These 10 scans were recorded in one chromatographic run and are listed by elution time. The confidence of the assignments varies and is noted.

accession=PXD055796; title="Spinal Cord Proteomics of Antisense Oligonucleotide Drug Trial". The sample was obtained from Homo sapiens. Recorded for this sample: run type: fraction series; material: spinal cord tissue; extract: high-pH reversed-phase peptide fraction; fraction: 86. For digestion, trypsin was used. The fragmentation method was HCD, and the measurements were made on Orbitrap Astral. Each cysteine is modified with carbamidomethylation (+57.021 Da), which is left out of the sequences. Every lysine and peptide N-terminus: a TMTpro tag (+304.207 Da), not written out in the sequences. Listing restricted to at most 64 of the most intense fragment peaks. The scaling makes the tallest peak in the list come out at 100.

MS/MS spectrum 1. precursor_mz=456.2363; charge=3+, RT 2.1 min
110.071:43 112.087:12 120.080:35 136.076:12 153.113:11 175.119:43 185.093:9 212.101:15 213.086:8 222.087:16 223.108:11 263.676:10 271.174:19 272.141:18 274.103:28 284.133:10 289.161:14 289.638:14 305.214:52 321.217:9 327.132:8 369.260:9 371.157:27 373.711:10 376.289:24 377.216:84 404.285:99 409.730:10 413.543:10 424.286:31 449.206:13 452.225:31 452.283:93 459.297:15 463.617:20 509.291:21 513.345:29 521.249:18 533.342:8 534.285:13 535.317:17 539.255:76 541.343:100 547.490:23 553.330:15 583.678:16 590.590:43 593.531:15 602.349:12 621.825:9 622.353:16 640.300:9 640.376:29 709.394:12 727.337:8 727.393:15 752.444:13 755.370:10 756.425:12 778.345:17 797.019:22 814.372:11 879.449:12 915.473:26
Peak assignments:
ion	m/z
y1	175.119
y2	289.161
y3	452.225
y4	539.255
y5	640.300
y6	727.337
y7	814.372
b1	452.283
b2	553.330
b4	727.393
b6	915.473
y4-H2O	521.249
y8-H2O^2	449.206
b2-H2O	535.317
b3-H2O	622.353
a1	424.286
imm(R-NH3)	112.087
imm(F)	120.080
imm(Y)	136.076
cleaved tag	305.214
ID: FTSSTSYNR, high, 99%

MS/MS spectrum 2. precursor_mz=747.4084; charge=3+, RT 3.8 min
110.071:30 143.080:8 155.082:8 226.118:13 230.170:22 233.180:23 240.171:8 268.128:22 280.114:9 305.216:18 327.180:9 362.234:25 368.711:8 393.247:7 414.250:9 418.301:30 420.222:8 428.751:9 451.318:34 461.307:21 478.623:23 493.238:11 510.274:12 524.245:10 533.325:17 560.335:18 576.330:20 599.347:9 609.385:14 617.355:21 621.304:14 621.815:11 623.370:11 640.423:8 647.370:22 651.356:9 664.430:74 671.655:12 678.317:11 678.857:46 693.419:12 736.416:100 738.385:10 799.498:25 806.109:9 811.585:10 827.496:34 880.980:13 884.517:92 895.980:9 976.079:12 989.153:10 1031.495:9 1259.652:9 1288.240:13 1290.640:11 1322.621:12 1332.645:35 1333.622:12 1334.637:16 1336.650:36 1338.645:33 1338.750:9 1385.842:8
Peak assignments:
ion	m/z
y1	451.318
y3	623.370
y4	736.416
y4^2	368.711
y10	1259.652
y11^2	678.857
b1	362.234
b3	560.335
b4	617.355
b6	827.496
b7	884.517
y10-NH3^2	621.815
b4-H2O	599.347
a6	799.498
GPA internal	226.118
GPP(+15.99) internal	268.128
PP(+15.99)GPAG internal	493.238
P(+15.99)GPAGQ internal	524.245
cleaved tag	305.216
ID: GPTGPIGPP(+15.99)GPAGQP(+15.99)GDK, medium, 70%; alternatively something else, very low, 30%

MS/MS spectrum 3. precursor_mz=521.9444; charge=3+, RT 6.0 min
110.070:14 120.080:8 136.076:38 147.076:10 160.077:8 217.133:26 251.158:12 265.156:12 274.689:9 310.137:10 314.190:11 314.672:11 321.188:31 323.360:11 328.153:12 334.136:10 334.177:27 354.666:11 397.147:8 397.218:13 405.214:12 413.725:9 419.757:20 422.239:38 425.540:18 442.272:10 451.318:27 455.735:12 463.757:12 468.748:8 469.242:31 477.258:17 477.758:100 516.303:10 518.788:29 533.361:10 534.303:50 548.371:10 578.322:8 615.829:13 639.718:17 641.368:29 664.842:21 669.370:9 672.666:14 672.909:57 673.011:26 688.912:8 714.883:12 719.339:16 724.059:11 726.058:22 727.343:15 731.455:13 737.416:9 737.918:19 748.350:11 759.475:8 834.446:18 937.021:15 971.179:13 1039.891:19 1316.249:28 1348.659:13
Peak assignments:
ion	m/z
y3	334.177
b3	641.368
b3^2	321.188
b5^2	413.725
b6^2	477.758
b7^2	534.303
b8^2	615.829
b5-NH3^2	405.214
b6-H2O^2	468.748
b6-NH3^2	469.242
imm(H)	110.070
imm(F)	120.080
imm(Y)	136.076
ID: AHQANQLYPFA, fairly high, 85%; alternatively something else, very low, 15%

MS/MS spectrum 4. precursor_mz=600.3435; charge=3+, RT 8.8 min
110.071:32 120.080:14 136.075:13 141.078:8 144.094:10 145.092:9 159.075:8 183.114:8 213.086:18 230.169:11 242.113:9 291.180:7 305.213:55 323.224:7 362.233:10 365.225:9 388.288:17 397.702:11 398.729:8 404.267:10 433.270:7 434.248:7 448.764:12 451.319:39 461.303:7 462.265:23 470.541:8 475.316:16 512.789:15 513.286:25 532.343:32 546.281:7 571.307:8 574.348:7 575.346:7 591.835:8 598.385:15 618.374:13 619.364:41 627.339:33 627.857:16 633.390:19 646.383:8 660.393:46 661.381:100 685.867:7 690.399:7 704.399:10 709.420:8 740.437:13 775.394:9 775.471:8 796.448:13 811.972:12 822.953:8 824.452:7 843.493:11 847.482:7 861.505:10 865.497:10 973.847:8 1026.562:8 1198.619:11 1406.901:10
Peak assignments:
ion	m/z
y1	451.319
y2	598.385
y3	709.420
y4	796.448
y4^2	398.729
y5^2	434.248
y7^2	513.286
b1	362.233
b2	475.316
b3	532.343
b4	661.381
b6	861.505
y2-NH3^2	291.180
b6-H2O	843.493
a4	633.390
imm(F)	120.080
cleaved tag	305.213
ID: GLGEISAASE(-18.01)FK, low, 50%; alternatively GLGEISAAS(-18.01)EFK, low, 40%

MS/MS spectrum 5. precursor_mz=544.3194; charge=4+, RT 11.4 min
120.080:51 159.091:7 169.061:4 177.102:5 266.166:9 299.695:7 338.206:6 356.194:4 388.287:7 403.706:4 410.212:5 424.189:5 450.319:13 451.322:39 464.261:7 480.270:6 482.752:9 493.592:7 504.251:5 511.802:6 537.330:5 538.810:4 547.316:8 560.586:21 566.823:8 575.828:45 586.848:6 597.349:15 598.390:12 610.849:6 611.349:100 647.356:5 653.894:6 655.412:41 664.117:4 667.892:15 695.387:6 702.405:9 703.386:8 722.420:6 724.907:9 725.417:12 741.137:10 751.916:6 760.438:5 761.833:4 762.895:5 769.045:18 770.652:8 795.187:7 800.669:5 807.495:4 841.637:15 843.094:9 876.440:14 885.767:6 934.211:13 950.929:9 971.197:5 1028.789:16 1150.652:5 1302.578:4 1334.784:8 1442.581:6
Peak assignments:
ion	m/z
y1	451.322
y2	598.390
y2^2	299.695
y3	655.412
b3^2	338.206
b6^2	511.802
b7^2	547.316
b8	1150.652
b8^2	575.828
b9^2	611.349
b10	1334.784
b10^2	667.892
b11^2	724.907
b12^2	760.438
b7-NH3^2	538.810
b8-H2O^2	566.823
b12-NH3^2	751.916
GALN internal	356.194
imm(F)	120.080
ID: RVDFSLAGALNAGFK, high, 99%

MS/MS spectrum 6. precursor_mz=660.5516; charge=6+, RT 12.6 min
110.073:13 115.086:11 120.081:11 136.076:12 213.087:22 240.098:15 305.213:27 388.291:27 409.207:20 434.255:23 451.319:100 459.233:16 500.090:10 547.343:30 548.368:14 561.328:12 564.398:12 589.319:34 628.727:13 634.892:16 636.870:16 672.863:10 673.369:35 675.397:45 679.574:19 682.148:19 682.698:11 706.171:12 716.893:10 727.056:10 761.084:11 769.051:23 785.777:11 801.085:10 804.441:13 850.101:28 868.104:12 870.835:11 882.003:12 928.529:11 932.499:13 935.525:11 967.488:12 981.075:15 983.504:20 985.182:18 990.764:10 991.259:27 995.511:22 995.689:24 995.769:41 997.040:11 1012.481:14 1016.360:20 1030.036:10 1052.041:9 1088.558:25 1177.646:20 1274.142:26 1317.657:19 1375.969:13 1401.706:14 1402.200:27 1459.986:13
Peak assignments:
ion	m/z
y1	451.319
y2	564.398
b1	434.255
b2	547.343
b3	675.397
b4	804.441
b5	932.499
b8^2	636.870
b14^2	997.040
imm(H)	110.073
cleaved tag	305.213
ID: ELQEQLARQQVHVELDVAKPDLTAALK with an M+3 precursor, fairly high, 90%

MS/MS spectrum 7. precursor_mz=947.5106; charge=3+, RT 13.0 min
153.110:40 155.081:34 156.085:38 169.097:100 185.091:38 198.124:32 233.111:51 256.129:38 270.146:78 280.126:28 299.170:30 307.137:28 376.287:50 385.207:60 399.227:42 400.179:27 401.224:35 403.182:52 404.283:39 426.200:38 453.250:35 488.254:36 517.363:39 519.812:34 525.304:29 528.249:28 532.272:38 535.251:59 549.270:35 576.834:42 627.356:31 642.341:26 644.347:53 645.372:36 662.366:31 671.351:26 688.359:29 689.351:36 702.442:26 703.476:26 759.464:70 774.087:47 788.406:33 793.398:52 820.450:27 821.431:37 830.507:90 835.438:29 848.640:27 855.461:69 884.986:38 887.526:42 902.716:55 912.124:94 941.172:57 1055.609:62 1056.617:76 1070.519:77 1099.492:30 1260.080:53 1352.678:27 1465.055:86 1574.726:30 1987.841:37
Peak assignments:
ion	m/z
y2	233.111
y7	688.359
b1	404.283
b2	517.363
b5	702.442
b6	759.464
b7	830.507
b8	887.526
b10	1055.609
a1	376.287
b10 iso1	1056.617
ID: VLGAGGAGPAPATPSRTPSLSPASSLDV with an M+3 precursor, fairly high, 90%

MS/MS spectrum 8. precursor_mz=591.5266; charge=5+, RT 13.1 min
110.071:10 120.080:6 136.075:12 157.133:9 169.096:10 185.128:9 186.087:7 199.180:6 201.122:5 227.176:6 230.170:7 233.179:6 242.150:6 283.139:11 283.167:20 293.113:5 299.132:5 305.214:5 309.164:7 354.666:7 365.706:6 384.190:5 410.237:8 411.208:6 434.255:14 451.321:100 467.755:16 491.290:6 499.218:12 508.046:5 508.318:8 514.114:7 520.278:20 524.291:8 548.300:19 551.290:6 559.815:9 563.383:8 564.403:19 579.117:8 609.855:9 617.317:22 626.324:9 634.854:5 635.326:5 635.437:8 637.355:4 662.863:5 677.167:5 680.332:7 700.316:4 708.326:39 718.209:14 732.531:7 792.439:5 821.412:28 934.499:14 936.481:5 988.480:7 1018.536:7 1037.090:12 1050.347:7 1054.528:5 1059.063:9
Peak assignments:
ion	m/z
y1	451.321
y2	564.403
y3	635.437
b1	434.255
b2	548.300
b3	708.326
b4	821.412
b5	934.499
y6-NH3^2	467.755
y8-NH3^2	559.815
a3	680.332
PAN internal	283.139
cleaved tag	305.214
ID: ENCLILAVTPANTDLANSDALK with an M+2 precursor, fairly high, 90%

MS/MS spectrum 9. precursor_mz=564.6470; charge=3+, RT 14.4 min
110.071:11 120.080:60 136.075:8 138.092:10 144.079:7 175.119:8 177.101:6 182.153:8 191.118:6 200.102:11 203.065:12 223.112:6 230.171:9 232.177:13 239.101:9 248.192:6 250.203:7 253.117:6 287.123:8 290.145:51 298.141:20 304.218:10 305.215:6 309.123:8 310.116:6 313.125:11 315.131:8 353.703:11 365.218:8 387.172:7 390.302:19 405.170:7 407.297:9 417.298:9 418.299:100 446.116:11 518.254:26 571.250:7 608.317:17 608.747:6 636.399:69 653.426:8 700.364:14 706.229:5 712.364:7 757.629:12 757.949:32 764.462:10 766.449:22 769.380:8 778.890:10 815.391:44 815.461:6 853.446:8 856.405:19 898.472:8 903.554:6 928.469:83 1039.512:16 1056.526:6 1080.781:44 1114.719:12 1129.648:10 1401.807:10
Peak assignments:
ion	m/z
y1	175.119
y2	290.145
y3	405.170
y4	518.254
y6	700.364
y7	815.391
y8	928.469
y9	1056.526
b1	418.299
b3	636.399
b4	764.462
y9-NH3	1039.512
a1	390.302
AQ internal	200.102
LDS(-18.01) internal	298.141
imm(F)	120.080
cleaved tag	305.215
ID: IFAQLDS(-18.01)IIDDR, fairly high, 85%; alternatively something else, very low, 15%

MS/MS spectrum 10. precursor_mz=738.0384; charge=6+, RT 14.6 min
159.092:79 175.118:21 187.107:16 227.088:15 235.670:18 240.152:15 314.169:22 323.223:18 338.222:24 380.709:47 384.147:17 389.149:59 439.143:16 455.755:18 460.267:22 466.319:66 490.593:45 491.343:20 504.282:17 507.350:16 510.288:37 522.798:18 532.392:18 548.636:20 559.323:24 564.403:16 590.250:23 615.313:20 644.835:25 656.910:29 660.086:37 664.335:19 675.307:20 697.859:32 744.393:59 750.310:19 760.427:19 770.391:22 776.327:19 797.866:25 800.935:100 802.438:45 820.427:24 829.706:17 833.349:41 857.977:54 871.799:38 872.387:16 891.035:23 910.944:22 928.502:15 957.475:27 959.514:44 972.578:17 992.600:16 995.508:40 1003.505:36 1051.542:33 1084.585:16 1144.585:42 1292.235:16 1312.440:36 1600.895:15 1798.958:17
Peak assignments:
ion	m/z
y1	175.118
y5	590.250
y6	776.327
y7	833.349
b7^2	559.323
b11^2	744.393
b12^2	800.935
b16^2	1051.542
LCD internal	389.149
imm(W)	159.092
ID: IMRPTDVPDTGLLCDLLWSDPDKDVQGWGENDR with an M+1 precursor, fairly high, 90%